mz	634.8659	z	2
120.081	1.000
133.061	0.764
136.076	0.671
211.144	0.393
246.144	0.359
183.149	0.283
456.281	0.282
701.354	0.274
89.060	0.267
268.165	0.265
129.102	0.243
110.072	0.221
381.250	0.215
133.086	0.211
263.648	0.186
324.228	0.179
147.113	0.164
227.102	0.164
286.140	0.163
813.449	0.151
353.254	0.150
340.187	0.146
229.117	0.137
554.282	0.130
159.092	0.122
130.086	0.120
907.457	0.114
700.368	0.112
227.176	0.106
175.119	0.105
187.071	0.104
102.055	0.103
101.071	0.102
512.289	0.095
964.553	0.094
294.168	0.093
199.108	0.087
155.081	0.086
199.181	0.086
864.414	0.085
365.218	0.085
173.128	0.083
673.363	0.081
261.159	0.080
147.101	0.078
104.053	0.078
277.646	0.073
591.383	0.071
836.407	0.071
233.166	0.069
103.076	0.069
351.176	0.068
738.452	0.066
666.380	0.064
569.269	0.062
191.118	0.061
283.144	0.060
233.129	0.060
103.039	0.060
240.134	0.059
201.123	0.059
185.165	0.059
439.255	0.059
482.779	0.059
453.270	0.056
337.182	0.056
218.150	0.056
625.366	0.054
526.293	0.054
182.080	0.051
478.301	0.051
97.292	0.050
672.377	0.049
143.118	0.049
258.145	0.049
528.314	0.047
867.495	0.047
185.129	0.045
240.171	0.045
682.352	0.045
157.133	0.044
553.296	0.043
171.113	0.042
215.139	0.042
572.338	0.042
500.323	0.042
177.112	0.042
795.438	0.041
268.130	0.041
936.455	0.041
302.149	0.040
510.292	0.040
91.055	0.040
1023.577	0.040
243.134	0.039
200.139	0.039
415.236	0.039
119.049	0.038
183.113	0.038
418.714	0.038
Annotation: 133.061 -> y1 +N, 246.144 -> y2 +L, 456.281 -> y4 +PI, 187.071 -> b2 +EG, 286.140 -> b3 +V, 700.368 -> b7, 813.449 -> b8 +I, 1023.577 -> b10 +PI, 229.117 -> y2-17, 439.255 -> y4-17, 268.130 -> b3-18, 569.269 -> b6-18, 682.352 -> b7-18, 795.438 -> b8-18, 102.055 -> a1, 258.145 -> a3, 268.165 -> int(PGL), 302.149 -> int(FPG), 324.228 -> int(LIP), 381.250 -> int(PGLI), 415.236 -> int(FPGL), 478.301 -> int(PGLIP), 591.383 -> int(PGLIPI), 120.081 -> immonium F
Top candidate: EGVFPGLIPILN (prob. 99%)
Mods: none
Molecular formula: C61H97N13O16
Theoretical neutral mass: 1267.7176 Da
Matched intensity: 37%
Cleavages seen: 6 of 11
Species: Homo sapiens
Neutral mass: 1267.717 Da

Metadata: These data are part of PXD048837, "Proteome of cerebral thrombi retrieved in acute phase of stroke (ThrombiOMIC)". The sample comes from Homo sapiens. Experimental condition: material: cerebral thrombus; clinical group: acute ischemic stroke with large vessel occlusion; treatment: mechanical thrombectomy; extract: gel portion 130-40 kDa, in-gel tryptic digest. Cleaved with trypsin. MS instrument: Q Exactive | fragmentation: HCD.